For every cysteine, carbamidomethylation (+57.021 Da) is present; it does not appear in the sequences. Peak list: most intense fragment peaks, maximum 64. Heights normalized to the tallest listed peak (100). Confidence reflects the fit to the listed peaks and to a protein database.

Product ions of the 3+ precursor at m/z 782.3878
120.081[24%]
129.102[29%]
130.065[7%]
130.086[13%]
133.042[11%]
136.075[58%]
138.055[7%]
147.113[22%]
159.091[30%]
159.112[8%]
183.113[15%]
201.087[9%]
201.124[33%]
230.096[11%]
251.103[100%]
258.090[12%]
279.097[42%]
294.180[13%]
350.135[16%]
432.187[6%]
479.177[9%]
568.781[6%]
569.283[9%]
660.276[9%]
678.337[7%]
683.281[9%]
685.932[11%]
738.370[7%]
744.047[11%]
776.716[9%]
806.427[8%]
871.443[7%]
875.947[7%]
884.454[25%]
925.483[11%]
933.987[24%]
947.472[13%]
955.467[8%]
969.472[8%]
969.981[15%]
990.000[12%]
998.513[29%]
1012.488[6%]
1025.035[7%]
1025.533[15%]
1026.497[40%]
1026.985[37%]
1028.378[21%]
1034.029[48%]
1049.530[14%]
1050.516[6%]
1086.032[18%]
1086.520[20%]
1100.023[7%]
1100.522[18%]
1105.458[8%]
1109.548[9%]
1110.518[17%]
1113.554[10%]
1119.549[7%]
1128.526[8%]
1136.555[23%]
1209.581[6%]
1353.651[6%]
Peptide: DYAEVGRVGYVSGWGRNANFK
Est. probability: 99%
Mods: none
Elemental formula: C105H153N31O31
Calculated mass: 2344.1349 Da
Precursor error: +2.9 ppm
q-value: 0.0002
Species: Homo sapiens
Interpreted peaks:
120.081	imm(F)
129.102	y_1-H2O
130.086	y_1-NH3
136.075	imm(Y)
147.113	y_1
159.091	imm(W)
201.087	int AE
251.103	a_2
279.097	b_2
294.180	y_2
350.135	b_3
479.177	b_4
568.781	y_10^2
744.047	y_20^3
776.716	prec-NH3^3
806.427	y_7
875.947	y_16-NH3^2
884.454	y_16^2
925.483	y_17-NH3^2
933.987	y_17^2
947.472	b_9
969.472	b_18^2
969.981	b_18^2 M+1
990.000	y_18-NH3^2
998.513	y_18^2
1025.035	y_19-H2O^2
1025.533	y_19-NH3^2
1026.497	b_19^2
1034.029	y_19^2
1049.530	y_9
1100.023	b_20^2
1100.522	b_20^2 M+1
1110.518	b_10
1119.549	y_10-NH3
1136.555	y_10
1209.581	b_11
1353.651	b_13

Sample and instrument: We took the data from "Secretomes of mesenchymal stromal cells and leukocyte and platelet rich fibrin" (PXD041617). Species sampled: Homo sapiens. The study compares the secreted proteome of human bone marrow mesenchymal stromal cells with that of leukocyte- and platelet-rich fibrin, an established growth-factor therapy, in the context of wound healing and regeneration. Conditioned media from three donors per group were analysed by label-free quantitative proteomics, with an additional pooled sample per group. Sample conditions: material: L-PRF conditioned medium; extract: conditioned medium, 3 kDa ultrafiltration. Protease used: trypsin. Mass spectrometer: LTQ Orbitrap Elite. Fragmentation method: HCD.